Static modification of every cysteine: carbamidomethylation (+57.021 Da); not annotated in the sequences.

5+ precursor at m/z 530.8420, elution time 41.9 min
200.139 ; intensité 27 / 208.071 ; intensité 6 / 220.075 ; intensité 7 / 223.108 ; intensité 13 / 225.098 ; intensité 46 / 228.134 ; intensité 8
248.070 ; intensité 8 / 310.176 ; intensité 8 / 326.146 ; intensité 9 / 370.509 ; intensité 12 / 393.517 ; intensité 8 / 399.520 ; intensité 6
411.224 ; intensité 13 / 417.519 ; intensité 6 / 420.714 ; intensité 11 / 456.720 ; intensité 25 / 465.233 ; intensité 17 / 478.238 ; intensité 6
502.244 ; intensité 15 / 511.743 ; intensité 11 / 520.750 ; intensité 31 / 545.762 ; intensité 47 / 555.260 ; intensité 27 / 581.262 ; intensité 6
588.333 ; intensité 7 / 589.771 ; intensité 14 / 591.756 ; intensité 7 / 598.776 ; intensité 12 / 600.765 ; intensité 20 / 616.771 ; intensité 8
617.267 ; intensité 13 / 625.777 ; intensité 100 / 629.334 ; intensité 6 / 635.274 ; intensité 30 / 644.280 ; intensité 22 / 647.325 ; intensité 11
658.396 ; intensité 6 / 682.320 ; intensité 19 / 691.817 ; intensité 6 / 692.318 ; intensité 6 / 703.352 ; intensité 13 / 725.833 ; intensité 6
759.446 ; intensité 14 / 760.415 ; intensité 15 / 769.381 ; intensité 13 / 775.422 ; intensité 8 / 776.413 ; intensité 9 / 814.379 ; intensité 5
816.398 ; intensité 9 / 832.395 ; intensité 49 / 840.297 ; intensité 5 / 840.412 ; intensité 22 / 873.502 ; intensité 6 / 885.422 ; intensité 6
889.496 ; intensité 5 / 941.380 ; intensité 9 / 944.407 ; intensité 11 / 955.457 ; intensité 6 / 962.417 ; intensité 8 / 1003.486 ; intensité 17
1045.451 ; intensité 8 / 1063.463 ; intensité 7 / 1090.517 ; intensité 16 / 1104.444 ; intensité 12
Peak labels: y2 (310.176), y3 (411.224), y6 (769.381), y7^2 (420.714), y8 (1003.486), y8^2 (502.244), y9 (1090.517), y9^2 (545.762), y10^2 (625.777), y10^3 (417.519), y11^2 (682.320), y12^2 (725.833), b2 (225.098), b3 (326.146), b8^2 (456.720), b9^2 (520.750), b10^2 (600.765), b11^2 (644.280), y10-18^2 (616.771), y10-17^2 (617.267), b9-18^2 (511.743), b10-18^2 (591.756), b11-18^2 (635.274), b12-18^2 (691.817), int. CS-28 (220.075), int. CS (248.070), int. YASR (478.238), b12-18^2 M+1 (692.318)
Proposed peptide: SHTGERPFQCSLCSYASRDTYK - 0.99
Modifications: only the fixed ones
Formula: C111H168N34O38S2
Theoretical neutral mass: 2649.1700 Da
Bonds covered: 13 of 21
Protein match: Transcriptional repressor CTCF (CTCF, P49711)
Measured neutral mass: 2649.174 Da
Order not shown by the fragments: S1-H2, G4-F8, S17-D19, Y21-K22

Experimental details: Sample source (organism): Homo sapiens. Sample conditions: strain: U2OS; treatment: hydroxyurea; time: 24 h; extract: His10-SUMO-2 conjugate purification (denaturing). Cleavage enzyme: trypsin. Which fragmentation method? HCD.